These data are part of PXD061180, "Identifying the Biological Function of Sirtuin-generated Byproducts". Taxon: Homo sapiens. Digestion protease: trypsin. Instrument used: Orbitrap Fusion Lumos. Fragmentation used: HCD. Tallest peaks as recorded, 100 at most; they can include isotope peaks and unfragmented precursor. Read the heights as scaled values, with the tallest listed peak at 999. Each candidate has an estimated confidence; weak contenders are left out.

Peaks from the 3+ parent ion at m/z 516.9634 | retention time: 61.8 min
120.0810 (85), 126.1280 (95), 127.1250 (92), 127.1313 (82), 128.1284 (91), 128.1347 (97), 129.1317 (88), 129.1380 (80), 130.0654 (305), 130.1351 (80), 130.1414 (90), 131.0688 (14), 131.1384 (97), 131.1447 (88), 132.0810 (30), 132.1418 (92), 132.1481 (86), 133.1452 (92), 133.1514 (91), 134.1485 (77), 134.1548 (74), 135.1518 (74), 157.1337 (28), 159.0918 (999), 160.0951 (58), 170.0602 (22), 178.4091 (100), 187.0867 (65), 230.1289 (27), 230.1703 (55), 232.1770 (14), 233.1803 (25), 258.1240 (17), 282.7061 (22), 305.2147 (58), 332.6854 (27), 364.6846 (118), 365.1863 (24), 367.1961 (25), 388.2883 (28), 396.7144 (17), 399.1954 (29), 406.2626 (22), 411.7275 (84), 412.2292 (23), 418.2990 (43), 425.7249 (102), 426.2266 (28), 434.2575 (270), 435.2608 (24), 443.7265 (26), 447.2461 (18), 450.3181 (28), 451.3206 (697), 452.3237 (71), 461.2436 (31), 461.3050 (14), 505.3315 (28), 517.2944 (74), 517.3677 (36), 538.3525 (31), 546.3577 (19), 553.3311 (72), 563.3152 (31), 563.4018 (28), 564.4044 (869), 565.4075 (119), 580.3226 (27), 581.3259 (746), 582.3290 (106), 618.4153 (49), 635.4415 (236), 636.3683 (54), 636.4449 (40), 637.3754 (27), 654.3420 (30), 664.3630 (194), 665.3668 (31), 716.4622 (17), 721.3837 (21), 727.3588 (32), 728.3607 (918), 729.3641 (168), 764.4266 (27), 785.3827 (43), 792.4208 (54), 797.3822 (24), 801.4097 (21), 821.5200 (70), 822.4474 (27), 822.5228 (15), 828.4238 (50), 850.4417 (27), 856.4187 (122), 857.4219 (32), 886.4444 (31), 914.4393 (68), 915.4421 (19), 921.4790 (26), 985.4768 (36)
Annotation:
120.0810,immonium F
126.1280,reporter ion
127.1250,reporter ion
127.1313,reporter ion
128.1284,reporter ion
128.1347,reporter ion
129.1317,reporter ion
129.1380,reporter ion
130.1351,reporter ion
130.1414,reporter ion
131.1384,reporter ion
131.1447,reporter ion
132.1418,reporter ion
132.1481,reporter ion
133.1452,reporter ion
133.1514,reporter ion
134.1485,reporter ion
134.1548,reporter ion
135.1518,reporter ion
159.0918,immonium W
160.0951,immonium W 13C
230.1289,int(WA-CO)
258.1240,int(WA)
282.7061,y2^2
305.2147,tag ion
406.2626,a1
434.2575,b1
435.2608,b1 13C
451.3206,y1
452.3237,y1 13C
553.3311,a2
563.3152,b2-H2O
564.4044,y2
565.4075,y2 13C
581.3259,b2
582.3290,b2 13C
618.4153,y3-NH3
635.4415,y3
636.4449,y3 13C
664.3630,b3-CH4SO
665.3668,b3-CH4SO 13C
728.3607,b3
729.3641,b3 13C
821.5200,y4
822.5228,y4 13C
850.4417,b4-CH4SO
886.4444,a4
914.4393,b4
915.4421,b4 13C
921.4790,b5-CH4SO
985.4768,b5
Best candidate: (tmtpro)-EFM(ox)WALK(tmtpro)
Certainty: 0.99
Other candidates: none close
Molecular formula: C61[13C]14H115N11[15N]4O17S | Intensity explained: 78% | Bonds covered: 6 of 6 | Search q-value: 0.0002 | Precursor neutral mass: 1547.868 Da